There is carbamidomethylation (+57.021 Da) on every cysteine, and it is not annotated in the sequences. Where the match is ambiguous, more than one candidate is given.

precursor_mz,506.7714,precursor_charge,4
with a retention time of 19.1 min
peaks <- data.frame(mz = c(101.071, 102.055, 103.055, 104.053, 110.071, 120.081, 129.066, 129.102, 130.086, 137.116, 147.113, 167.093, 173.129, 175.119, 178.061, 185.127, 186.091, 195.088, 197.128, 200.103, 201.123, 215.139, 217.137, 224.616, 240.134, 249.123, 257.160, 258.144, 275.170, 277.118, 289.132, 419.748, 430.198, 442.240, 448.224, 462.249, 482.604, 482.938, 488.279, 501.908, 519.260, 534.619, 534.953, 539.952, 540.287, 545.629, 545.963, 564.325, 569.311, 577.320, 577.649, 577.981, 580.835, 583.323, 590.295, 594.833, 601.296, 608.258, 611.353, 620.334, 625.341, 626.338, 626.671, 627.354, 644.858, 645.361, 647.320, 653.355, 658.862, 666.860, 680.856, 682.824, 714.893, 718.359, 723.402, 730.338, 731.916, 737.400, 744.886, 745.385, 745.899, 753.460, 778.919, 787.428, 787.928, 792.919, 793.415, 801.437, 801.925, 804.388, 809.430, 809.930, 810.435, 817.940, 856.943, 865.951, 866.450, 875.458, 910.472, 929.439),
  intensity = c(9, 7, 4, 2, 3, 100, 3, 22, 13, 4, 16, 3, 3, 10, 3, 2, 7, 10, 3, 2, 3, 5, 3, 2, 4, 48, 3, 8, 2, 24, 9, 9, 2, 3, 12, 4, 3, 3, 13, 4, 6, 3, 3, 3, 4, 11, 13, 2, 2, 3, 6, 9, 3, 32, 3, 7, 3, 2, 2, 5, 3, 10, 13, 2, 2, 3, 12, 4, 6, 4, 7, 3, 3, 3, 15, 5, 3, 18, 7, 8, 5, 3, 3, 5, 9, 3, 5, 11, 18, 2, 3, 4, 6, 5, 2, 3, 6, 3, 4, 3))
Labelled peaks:
mz,ion
147.113,y1
275.170,y2
611.353,y6
419.748,y8(2+)
731.916,y14(2+)
488.279,y14(3+)
817.940,y16(2+)
545.629,y16(3+)
583.323,y17(3+)
626.338,y18(3+)
277.118,b2
875.458,b17(2+)
129.102,y1-18
130.086,y1-17
257.160,y2-18
258.144,y2-17
723.402,y14-17(2+)
809.430,y16-17(2+)
866.450,b17-18(2+)
249.123,a2
200.103,int AQ
240.134,int APA
101.071,Q immonium
102.055,E immonium
120.081,F immonium
545.963,y16(3+)+i
626.671,y18(3+)+i
809.930,y16-17(2+)+i
810.435,y16-17(2+)+2i
Candidates: {"FELGDGRKPGEARPAPAQK": "highly likely"}
Mods: none
Molecular formula: C88H142N28O27
Calculated monoisotopic mass: 2023.0599 Da
Precursor mass error: -1.7 ppm
Share of listed intensity explained: 54%
Precursor neutral mass: 2023.056 Da
Stretches of unproven order: G4-D5, G6-E11, A12-R13, P14-A17

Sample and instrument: Derived from Homo sapiens. Experimental condition: strain: HEK293; material: cells; extract: total proteome; method: SILAC labelling; fraction: 03. The proteins had been digested by trypsin. The experiment used HCD for fragmentation.